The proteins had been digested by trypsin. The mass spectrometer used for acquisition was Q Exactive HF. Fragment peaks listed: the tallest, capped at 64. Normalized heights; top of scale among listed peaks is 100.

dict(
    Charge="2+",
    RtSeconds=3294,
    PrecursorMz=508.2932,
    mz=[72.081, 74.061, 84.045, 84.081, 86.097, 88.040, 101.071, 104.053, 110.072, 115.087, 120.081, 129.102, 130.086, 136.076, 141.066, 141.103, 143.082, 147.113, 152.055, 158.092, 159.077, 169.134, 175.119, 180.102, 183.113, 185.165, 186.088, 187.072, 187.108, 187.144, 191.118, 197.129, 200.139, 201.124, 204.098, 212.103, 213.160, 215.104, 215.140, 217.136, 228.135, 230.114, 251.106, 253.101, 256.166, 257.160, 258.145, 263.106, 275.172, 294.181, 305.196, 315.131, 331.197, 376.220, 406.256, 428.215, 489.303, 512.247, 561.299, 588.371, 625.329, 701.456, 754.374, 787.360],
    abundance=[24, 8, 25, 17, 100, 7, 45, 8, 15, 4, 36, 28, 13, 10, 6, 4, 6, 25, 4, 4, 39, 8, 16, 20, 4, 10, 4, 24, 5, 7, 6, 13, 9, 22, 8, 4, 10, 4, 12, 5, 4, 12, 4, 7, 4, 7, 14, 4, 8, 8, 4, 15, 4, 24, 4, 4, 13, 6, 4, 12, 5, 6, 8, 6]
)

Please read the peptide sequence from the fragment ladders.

The 2+ precursor ion, m/z 508.2932, has neutral mass 1014.572 Da.

y series (read from the C-terminus; start 19.018, water plus a proton):
y1 147.113: +128.095 = K
y2 275.172: +128.059 = Q
y3 376.220: +101.048 = T
y4 489.303: +113.083 = L/I
y5 588.371: +99.068 = V
y6 701.456: +113.085 = L/I
Whole peptide (MH+) minus the last y ion: 314.12 = a gap that fits Q + W (order open)

b series, read from the N-terminus, starting from a proton (1.007):
b ion 187.072: +186.065 = a gap that fits W, or A + D, or E + G (order open)
b ion 315.131: +128.059 = Q
b ion 428.215: +113.084 = L/I

That gives [186.065 Da]QLVLTQK; these steps do not settle the rest. Any L could be I.

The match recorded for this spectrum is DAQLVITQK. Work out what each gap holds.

- DA: calculated 186.064, observed 186.065
The peptide's calculated mass is 1014.571 Da.

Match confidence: confident, 99%
Peaks accounted for: imm L/I at 86.097, imm Q at 101.071, a2 at 159.077, y1-H2O at 129.102, imm Q-NH3 at 84.045, y1 at 147.113, y3 at 376.220, b2 at 187.072, imm V at 72.081, imm K-NH3 at 84.081, b3 at 315.131, y2-NH3 at 258.145, y4 at 489.303, y1-NH3 at 130.086, int. IT-H2O at 197.129, int. TQ at 230.114, y5 at 588.371, int. IT at 215.140, int. LV at 213.160, int. LV-CO at 185.165, imm T at 74.061, y2 at 275.172, a1 at 88.040, y2-H2O at 257.160, int. IT-CO at 187.144, y6 at 701.456, int. TQ-H2O at 212.103, y7-H2O(2+) at 406.256, b4 at 428.215